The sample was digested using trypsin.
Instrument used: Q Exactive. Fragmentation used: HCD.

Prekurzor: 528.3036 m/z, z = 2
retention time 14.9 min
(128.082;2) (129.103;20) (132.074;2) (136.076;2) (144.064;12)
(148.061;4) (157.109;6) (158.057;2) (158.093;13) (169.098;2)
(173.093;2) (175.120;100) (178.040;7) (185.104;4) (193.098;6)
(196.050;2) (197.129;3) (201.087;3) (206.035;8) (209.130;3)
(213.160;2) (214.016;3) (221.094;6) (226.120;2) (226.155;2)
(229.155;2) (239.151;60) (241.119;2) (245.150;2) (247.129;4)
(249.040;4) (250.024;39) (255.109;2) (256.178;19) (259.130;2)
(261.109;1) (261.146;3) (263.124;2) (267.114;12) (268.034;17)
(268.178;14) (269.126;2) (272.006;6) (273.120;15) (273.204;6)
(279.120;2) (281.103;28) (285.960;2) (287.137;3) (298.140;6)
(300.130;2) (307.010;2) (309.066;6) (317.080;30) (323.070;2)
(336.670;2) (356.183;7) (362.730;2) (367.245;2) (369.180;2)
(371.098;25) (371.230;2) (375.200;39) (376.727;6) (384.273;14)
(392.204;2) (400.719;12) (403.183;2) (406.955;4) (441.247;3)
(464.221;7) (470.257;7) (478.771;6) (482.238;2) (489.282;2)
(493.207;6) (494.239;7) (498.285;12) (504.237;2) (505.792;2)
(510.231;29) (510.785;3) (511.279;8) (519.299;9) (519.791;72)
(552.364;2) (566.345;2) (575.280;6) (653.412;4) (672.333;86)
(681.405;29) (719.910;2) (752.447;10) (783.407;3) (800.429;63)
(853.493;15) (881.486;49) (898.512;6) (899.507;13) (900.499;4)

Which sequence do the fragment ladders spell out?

The precursor ion at m/z 528.3036 carries charge 2+, so its neutral mass is 1054.593 Da.

y series read C-terminus first; origin at water plus a proton (19.018):
y1 175.120: +156.102 = R
y3 375.200: +200.080 = tentatively A + E, order unknown
y4 504.237: +129.037 = E
y5 575.280: +71.043 = A
y6 672.333: +97.053 = P
y7 800.429: +128.096 = K
Mass difference, last y ion to MH+: 255.17 = tentatively R + V, order unknown

b ladder as read from the N-terminus, with a proton (1.007) as the base:
b2 256.178: +255.171 = tentatively R + V, order unknown
b3 384.273: +128.095 = K
b5 552.364: +168.091 = tentatively A + P, order unknown
b6 681.405: +129.041 = E
b7 752.447: +71.042 = A
b8 881.486: +129.039 = E
Going from the last b ion to the whole peptide (MH+ minus water): 156.10 = R

Combined: (255.171 Da)KPAEAER. These steps give only the mass of each gap.

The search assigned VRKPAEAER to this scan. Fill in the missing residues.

255.171: VR, 255.170 by calculation
Total: 1054.588 Da calculated, 1054.593 Da from the precursor.

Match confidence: 0.99
Interpreted peaks: {"y1": 175.120, "y3": 375.200, "y4": 504.237, "y5": 575.280, "y6": 672.333, "y6(2+)": 336.670, "y7": 800.429, "y7(2+)": 400.719, "y8(2+)": 478.771, "b2": 256.178, "b3": 384.273, "b5": 552.364, "b6": 681.405, "b7": 752.447, "b7(2+)": 376.727, "b8": 881.486, "b8(2+)": 441.247, "y1-H2O": 157.109, "y1-NH3": 158.093, "y2-NH3": 287.137, "y7-NH3": 783.407, "y7-NH3(2+)": 392.204, "y8-NH3(2+)": 470.257, "b2-NH3": 239.151, "b3-NH3": 367.245, "a6": 653.412, "a8": 853.493, "precursor-H2O(2+)": 519.299, "precursor-NH3(2+)": 519.791, "internal-PA": 169.098, "internal-AE-CO": 173.093, "internal-AE": 201.087, "internal-KP": 226.155, "internal-PAE": 298.140, "internal-PAEA": 369.180}